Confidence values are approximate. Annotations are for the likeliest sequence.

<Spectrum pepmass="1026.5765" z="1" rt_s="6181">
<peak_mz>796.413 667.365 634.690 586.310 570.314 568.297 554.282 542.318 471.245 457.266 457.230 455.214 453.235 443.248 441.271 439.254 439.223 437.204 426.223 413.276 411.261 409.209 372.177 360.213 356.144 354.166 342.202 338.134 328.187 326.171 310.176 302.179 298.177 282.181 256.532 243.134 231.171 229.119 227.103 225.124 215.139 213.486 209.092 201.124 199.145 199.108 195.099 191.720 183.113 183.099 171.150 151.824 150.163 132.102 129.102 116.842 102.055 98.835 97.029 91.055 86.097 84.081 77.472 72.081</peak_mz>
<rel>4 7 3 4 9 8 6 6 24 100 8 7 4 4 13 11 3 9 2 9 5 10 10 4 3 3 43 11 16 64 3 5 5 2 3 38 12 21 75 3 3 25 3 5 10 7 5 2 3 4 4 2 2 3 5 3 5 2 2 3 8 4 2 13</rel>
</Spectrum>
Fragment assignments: 72.081 = immonium V, 86.097 = immonium L/I, 102.055 = immonium E, 132.102 = y1, 215.139 = a2, 231.171 = y2, 243.134 = b2, 310.176 = internal-EVV-H2O, 326.171 = internal-VEP, 328.187 = internal-EVV, 338.134 = internal-EPE-H2O, 342.202 = b3, 356.144 = internal-EPE, 360.213 = y3, 413.276 = a4, 439.254 = y4-H2O, 441.271 = b4, 455.214 = internal-VEPE, 457.230 = internal-EVVE, 457.266 = y4, 542.318 = a5, 568.297 = y5-H2O, 570.314 = b5, 586.310 = y5, 667.365 = b6, 796.413 = b7
First choice: LEVVEPEVL
ID confidence: very strong, 99%
Molecular formula: C47H79N9O16; Monoisotopic mass: 1025.5645 Da; Mass error: +4.6 ppm; Cleavages seen: 7 of 8; Neutral mass: 1025.569 Da

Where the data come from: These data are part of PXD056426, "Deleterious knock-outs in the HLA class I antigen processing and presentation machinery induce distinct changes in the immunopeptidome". The material is from Homo sapiens. Recorded for this sample: strain: HAP1; material: cultured cells; extract: HLA class I immunopeptides (W6/32 immunoprecipitation). The spectra come from peptides that were not subjected to protease digestion. Spectra from Q Exactive HF, fragmentation method HCD.